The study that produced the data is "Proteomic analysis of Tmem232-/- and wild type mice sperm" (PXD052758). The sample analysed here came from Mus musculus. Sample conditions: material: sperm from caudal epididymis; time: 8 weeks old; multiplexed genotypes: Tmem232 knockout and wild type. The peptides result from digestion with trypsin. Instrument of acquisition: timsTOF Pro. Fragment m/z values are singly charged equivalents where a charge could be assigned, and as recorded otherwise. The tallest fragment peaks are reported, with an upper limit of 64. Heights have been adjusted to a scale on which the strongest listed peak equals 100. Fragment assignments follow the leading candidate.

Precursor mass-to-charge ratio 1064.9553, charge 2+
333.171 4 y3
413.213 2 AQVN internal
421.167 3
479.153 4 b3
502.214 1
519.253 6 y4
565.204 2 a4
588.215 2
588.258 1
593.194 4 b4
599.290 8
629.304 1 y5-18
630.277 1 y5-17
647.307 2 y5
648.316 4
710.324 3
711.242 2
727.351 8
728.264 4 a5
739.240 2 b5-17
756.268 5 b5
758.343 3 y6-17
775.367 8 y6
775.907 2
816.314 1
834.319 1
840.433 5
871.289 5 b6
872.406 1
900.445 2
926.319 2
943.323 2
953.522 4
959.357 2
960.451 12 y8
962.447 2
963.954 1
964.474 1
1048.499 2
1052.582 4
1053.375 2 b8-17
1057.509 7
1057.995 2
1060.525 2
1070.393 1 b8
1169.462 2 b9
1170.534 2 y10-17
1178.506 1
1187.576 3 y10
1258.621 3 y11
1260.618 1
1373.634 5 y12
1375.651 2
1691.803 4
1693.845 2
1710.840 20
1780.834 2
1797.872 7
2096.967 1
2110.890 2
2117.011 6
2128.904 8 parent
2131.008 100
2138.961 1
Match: M[Oxidation]EW[Oxidation]NYDAQVNAQQWADK, probability 75%